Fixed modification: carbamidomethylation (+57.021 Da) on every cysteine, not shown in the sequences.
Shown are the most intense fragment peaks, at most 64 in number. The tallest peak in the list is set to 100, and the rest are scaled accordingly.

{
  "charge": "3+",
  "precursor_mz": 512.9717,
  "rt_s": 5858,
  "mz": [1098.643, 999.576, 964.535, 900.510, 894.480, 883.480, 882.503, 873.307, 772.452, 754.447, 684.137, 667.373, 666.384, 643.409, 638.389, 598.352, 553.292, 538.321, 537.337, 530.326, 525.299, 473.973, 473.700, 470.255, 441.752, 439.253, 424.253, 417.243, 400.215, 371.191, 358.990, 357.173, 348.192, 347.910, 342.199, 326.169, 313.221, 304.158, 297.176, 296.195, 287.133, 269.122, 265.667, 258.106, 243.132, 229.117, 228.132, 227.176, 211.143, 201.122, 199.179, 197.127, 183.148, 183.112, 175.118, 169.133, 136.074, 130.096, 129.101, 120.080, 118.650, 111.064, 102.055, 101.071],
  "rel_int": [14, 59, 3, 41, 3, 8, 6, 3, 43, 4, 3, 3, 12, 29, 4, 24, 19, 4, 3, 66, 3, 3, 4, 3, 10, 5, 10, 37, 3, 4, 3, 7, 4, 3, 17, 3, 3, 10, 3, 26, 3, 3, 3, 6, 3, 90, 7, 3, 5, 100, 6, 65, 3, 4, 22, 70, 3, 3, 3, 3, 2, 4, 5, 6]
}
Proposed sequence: DLIPVVQEILIER, almost certain
Mods: none
Molecular formula: C70H121N17O21
Mass error: +0.6 ppm
Bonds covered: 11 of 12
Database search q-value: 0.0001
Protein match: Ferredoxin--nitrite reductase, chloroplastic (Mp_3g24720, A0AAF6B4F9)
Position in protein: 599-611
Protein's organism: Marchantia polymorpha
Observed mass: 1535.893 Da
Order not shown by the fragments: D1-L2
Ion assignments:
- Imm-Q, 101.071
- Imm-E, 102.055
- int. PV-CO, 169.133
- y1, 175.118
- int. IP-CO, 183.148
- int. PV, 197.127
- int. LI-CO, 199.179
- a2, 201.122
- int. IP, 211.143
- int. LI, 227.176
- int. VQ, 228.132
- b2, 229.117
- int. EI, 243.132
- int. QE, 258.106
- y4++, 265.667
- y2-NH3, 287.133
- int. PVV, 296.195
- y2, 304.158
- b3, 342.199
- int. VQE, 357.173
- int. QEI, 371.191
- y3-NH3, 400.215
- y3, 417.243
- int. PVVQ, 424.253
- b4, 439.253
- y7-H2O++, 441.752
- int. VQEI, 470.255
- y4, 530.326
- b5, 538.321
- int. PVVQE, 553.292
- y10++, 598.352
- y5, 643.409
- y6-H2O, 754.447
- y6, 772.452
- y7-H2O, 882.503
- y7-NH3, 883.480
- b8, 894.480
- y7, 900.510
- y8, 999.576
- y9, 1098.643

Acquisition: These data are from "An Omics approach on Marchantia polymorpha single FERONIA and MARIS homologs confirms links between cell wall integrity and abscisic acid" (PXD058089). In terms of species, the sample is from Marchantia polymorpha. Sample details: run type: fraction series; material: thallus with rhizoids; pooled conditions: Tak-1, Tak-2, Mpfer-1, Mpmri-1; extract: strong cation exchange fractionation; fraction: SCX fraction 7. Protein cleavage by trypsin. The instrument was Q Exactive Plus, and the fragmentation method was HCD.